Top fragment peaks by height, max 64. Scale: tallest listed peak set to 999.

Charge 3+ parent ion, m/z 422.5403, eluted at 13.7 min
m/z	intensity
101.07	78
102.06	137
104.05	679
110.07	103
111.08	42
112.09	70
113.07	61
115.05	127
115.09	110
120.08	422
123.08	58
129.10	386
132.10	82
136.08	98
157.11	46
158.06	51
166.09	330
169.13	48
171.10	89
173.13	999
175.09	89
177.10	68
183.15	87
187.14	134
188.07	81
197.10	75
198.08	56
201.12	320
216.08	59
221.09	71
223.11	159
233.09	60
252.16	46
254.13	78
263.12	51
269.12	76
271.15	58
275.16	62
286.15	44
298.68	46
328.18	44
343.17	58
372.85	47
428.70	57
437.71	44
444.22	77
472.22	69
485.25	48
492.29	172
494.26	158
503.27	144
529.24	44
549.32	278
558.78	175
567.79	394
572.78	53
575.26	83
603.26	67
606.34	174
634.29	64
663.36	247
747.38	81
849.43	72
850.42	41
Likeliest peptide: MERGEGGGGRLF (0.99)
Molecular formula: C52H84N18O17S
Calculated monoisotopic mass: 1264.5983 Da
Explained intensity: 49%
Bond coverage: 8 of 11
Source protein: Small ribosomal subunit protein bS18 (rpsR, A0A0K2G8B0)
Position in protein: 1-12
Taxon: Nitrospira moscoviensis
Precursor neutral mass: 1264.599 Da
Labelled peaks: 102.06 imm(E); 104.05 imm(M); 112.09 imm(R-NH3); 115.05 internal GG; 120.08 imm(F); 166.09 y1; 233.09 a2; 271.15 internal GGR; 275.16 y5 2+; 286.15 internal ER; 328.18 internal GGGR; 343.17 internal ERG; 472.22 internal ERGE; 492.29 y4; 494.26 y10-H2O 2+; 503.27 y10 2+; 549.32 y5; 558.78 y11-H2O 2+; 567.79 y11 2+; 575.26 a5; 603.26 b5; 606.34 y6; 663.36 y7; 849.43 y9

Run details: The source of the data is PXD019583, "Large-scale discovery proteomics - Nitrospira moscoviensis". The sample under study is from Nitrospira moscoviensis. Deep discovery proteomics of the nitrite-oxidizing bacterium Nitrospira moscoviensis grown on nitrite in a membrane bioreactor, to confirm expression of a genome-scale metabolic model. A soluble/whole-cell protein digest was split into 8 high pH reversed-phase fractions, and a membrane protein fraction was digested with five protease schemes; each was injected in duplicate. Sample conditions: strain: M-1; genome: NZ_CP011801.1; material: cells; medium: NOB mineral salts medium with nitrite; setting: membrane bioreactor, steady state; extract: membrane protein fraction (DDM solubilised). Protein digestion was performed with chymotrypsin. Mass spectrometer used: Q Exactive.